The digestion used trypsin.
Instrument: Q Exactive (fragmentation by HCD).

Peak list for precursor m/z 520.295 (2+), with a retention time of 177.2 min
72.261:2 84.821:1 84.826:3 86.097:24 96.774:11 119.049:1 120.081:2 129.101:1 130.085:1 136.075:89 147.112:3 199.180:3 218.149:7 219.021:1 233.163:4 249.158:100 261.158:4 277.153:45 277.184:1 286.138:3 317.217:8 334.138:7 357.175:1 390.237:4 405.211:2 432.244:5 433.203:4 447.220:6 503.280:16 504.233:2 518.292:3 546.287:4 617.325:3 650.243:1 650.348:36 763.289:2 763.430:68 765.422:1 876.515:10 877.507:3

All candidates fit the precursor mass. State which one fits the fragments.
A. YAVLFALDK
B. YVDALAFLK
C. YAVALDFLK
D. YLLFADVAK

D
The b and y ions that match come to 2 for A, 2 for B, 4 for C and 10 for D.

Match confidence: 0.99
Interpreted peaks:
- imm L/I, 86.097
- imm F, 120.081
- y1-H2O, 129.101
- y1-NH3, 130.085
- imm Y, 136.075
- y1, 147.112
- y2, 218.149
- internal LF-CO, 233.163
- a2, 249.158
- internal LF, 261.158
- b2, 277.153
- internal ADV, 286.138
- y3, 317.217
- internal FAD, 334.138
- internal ADVA, 357.175
- b3, 390.237
- y4, 432.244
- internal FADV, 433.203
- internal LFAD, 447.220
- y5, 503.280
- y6, 650.348
- y7, 763.430
- y8, 876.515